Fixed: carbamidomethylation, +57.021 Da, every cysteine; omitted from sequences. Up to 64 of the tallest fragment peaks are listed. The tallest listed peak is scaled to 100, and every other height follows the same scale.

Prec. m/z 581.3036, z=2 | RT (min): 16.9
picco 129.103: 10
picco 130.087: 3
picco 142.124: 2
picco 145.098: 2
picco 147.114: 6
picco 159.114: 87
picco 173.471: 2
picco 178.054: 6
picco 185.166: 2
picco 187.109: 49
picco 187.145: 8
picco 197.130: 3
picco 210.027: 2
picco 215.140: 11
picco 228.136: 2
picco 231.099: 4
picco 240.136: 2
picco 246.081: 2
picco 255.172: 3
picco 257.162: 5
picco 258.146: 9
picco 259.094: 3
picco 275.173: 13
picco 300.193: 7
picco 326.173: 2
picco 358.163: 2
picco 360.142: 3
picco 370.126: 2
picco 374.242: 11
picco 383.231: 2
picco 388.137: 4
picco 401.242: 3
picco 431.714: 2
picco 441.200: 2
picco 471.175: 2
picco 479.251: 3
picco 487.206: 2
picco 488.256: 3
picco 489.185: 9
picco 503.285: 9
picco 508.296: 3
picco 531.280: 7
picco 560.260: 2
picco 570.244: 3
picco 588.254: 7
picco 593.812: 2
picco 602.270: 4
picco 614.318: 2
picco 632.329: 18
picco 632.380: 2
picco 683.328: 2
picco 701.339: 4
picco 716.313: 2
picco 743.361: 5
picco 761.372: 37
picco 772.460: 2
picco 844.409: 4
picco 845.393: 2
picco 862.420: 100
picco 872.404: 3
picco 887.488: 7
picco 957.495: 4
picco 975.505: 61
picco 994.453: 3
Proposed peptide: SVITEEEVQK
Estimated probability: 99%
Modifications: none | Molecular formula: C49H84N12O20 | Theoretical neutral mass: 1160.5925 Da | Precursor error: +0.1 ppm | Matched intensity: 87% | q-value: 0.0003 | Precursor neutral mass: 1160.593 Da | Residues whose order the peaks leave open: S1-V2
What each peak is: 147.11 (y_1 +K) | 275.17 (y_2 +Q) | 374.24 (y_3 +V) | 503.29 (y_4 +E) | 632.33 (y_5 +E) | 761.37 (y_6 +E) | 862.42 (y_7 +T) | 431.71 (y_7^2) | 975.51 (y_8 +I) | 488.26 (y_8^2) | 187.11 (b_2 +SV) | 300.19 (b_3 +I) | 401.24 (b_4 +T) | 129.10 (y_1-H2O) | 130.09 (y_1-NH3) | 257.16 (y_2-H2O) | 258.15 (y_2-NH3) | 614.32 (y_5-H2O) | 743.36 (y_6-H2O) | 844.41 (y_7-H2O) | 845.39 (y_7-NH3) | 957.50 (y_8-H2O) | 479.25 (y_8-H2O^2) | 383.23 (b_4-H2O) | 159.11 (a_2) | 187.15 (int IT-CO) | 197.13 (int IT-H2O) | 215.14 (int IT) | 228.14 (int VQ) | 231.10 (int TE) | 259.09 (int EE) | 358.16 (int EEV) | 360.14 (int TEE) | 370.13 (int EEE-H2O) | 388.14 (int EEE) | 487.21 (int EEEV) | 489.19 (int TEEE)

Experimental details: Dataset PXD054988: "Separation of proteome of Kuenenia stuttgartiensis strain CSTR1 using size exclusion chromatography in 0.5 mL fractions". The sample originates from Candidatus Kuenenia stuttgartensis. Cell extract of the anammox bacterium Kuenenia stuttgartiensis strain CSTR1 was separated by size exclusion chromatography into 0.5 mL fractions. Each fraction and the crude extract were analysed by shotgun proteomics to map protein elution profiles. Sample conditions: run type: fraction series; strain: CSTR1; material: cell extract; extract: size exclusion fraction F3 (0.5 mL); fraction: F3. Enzyme used for proteolysis: trypsin. How were the spectra acquired? On Orbitrap Fusion, using HCD.